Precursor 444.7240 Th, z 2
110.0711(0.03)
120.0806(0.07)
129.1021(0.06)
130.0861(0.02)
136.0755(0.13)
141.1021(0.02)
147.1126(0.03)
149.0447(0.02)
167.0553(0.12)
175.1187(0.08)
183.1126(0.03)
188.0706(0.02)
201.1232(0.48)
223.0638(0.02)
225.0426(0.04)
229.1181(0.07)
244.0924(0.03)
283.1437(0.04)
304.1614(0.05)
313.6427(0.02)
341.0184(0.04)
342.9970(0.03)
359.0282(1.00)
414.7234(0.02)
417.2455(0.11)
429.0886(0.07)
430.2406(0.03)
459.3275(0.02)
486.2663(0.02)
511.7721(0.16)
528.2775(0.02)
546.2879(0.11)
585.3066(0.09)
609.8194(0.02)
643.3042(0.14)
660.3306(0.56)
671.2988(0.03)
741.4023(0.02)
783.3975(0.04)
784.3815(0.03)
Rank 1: DLNELER
Assignment confidence: 99%
Modified residues: none
Molecular formula: C36H61N11O15
Backbone bonds with an ion: 5 of 6
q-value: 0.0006
Order not shown by the fragments: D1-L2
Peak identities:
175.1187,y1
304.1614,y2
417.2455,y3
546.2879,y4
660.3306,y5
229.1181,b2
528.2775,y4-H2O
643.3042,y5-NH3
201.1232,a2
244.0924,int. NE

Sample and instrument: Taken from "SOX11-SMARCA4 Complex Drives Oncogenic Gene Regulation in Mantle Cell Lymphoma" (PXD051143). Sample from Homo sapiens. Recorded for this sample: strain: JVM2; material: nuclear protein extract; genotype: BioID2-SOX11 fusion; treatment: doxycycline 0.1 ug/mL and biotin 50 uM; time: 24 h; extract: streptavidin pull-down of biotinylated proteins. Enzyme used for proteolysis: trypsin. Acquisition details: instrument Orbitrap Fusion Lumos, fragmentation HCD.